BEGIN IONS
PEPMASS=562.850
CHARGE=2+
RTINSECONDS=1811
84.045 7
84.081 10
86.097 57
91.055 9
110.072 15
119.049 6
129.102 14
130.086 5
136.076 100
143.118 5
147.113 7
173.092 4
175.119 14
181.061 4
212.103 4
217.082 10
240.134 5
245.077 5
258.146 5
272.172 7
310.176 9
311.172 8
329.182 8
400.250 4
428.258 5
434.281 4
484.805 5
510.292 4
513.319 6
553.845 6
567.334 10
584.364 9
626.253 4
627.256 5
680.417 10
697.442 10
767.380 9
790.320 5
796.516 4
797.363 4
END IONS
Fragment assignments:
imm L/I: 86.097
a2: 129.102
TA internal: 173.092
y1: 175.119
b3-H2O: 240.134
b3: 258.146
y2: 272.172
b4-H2O: 311.172
b4: 329.182
y8^2+: 434.281
y9^2+: 484.805
y10^2+: 513.319
precursor-H2O^2+: 553.845
y5-NH3: 567.334
y5: 584.364
y6-NH3: 680.417
y6: 697.442
y7: 796.516
Plausible peptides: {"VGTAVLGVRPR": 0.99}
Chemical formula: C49H89N17O13
Theoretical neutral mass: 1123.6826 Da
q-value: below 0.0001
Protein: Pyridoxal phosphate homeostasis protein (OGH68_09075, A0ABY6I3R0)
Species: Streptomyces peucetius
Precursor neutral mass: 1123.685 Da
Stretches of unproven order: G7-R9

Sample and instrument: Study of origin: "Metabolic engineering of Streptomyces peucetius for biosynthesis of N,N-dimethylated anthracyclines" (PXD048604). The sample comes from Streptomyces peucetius subsp. caesius. enzyme=trypsin. Spectra from Q Exactive HF, fragmentation method HCD.